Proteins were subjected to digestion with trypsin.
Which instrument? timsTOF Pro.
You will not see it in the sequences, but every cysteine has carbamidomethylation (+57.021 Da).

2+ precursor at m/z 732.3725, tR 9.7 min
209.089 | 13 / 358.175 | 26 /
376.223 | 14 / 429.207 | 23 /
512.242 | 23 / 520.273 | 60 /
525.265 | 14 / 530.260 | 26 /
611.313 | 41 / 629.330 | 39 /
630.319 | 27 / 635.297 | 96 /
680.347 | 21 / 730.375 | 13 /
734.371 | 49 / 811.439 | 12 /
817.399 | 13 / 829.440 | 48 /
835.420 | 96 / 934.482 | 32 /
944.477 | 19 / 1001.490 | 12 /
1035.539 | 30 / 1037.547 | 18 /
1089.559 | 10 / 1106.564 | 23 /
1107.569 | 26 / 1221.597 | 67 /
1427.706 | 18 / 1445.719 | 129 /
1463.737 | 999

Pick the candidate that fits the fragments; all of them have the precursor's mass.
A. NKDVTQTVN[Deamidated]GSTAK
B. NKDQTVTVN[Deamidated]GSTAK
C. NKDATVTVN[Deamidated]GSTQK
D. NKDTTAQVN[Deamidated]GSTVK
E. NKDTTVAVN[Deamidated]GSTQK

C
Matched b and y ions per candidate: 5 for A, 5 for B, 18 for C, 4 for D and 12 for E.

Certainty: high, 99%
Ion assignments: 358.175 is b3; 376.223 is y3; 429.207 is b4; 512.242 is b5-18; 520.273 is y5; 530.260 is b5; 611.313 is y12^2+; 629.330 is b6; 635.297 is y6; 730.375 is b7; 734.371 is y7; 811.439 is b8-18; 817.399 is y8-18; 829.440 is b8; 835.420 is y8; 934.482 is y9; 944.477 is b9; 1001.490 is b10; 1035.539 is y10; 1089.559 is y11-17; 1106.564 is y11; 1107.569 is y11 13C; 1221.597 is y12; 1463.737 is p